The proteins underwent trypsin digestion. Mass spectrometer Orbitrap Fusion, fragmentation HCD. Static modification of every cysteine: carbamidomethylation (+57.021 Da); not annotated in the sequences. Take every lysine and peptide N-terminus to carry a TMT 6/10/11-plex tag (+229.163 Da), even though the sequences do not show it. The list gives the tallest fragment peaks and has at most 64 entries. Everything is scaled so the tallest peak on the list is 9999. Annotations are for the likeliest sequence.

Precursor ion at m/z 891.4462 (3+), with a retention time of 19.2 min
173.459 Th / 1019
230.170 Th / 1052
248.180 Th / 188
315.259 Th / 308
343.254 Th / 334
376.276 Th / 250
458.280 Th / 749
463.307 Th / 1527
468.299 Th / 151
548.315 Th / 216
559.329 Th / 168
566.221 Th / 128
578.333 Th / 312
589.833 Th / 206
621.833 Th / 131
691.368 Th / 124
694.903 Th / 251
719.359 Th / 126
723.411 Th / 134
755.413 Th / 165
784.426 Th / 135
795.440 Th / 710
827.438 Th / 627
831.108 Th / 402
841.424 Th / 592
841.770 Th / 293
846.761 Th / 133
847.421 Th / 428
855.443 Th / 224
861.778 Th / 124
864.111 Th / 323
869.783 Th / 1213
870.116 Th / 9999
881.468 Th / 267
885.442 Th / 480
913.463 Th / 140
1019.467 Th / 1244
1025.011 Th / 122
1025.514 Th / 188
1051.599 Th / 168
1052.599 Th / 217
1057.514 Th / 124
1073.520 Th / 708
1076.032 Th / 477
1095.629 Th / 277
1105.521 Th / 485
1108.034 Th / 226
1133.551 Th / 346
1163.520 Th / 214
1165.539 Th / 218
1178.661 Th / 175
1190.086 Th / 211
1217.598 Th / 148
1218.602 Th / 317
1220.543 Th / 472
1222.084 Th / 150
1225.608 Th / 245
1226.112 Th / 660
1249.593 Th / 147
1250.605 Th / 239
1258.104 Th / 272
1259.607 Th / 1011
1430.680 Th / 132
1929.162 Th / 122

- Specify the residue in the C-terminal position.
  K (lysine).

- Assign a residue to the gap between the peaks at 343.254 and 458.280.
  Gap 115.026: aspartate (D), residue mass 115.027.

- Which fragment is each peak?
  376.276 y1+; 463.307 y2+; 578.333 y3+; 468.299 y4++; 1095.629 y5+; 548.315 y5++; 621.833 y6++; 755.413 y9++; 827.438 y11++; 913.463 y13++; 1057.514 y15++; 1108.034 y16++; 1165.539 y17++; 343.254 b1+; 458.280 b2+; 559.329 b3+; 719.359 b4+; 847.421 b5+; 1019.467 b7+; 1163.520 b9+; 1220.543 b10+; 1430.680 b12+; 1105.521 b16++; 1178.661 y6-CH4SO+; 589.833 y6-CH4SO++; 723.411 y9-CH4SO++; 795.440 y11-CH4SO++; 881.468 y13-CH4SO++; 1025.514 y15-CH4SO++; 1076.032 y16-CH4SO++; 1133.551 y17-CH4SO++; 315.259 a1+; 691.368 a4+; 870.116 precursor-CH4SO+++; 885.442 precursor-H2O+++; 230.170 intact tag

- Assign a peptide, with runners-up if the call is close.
  IDTCQGDSGGPLM[Oxidation]CKDSK
Confidence: 0.99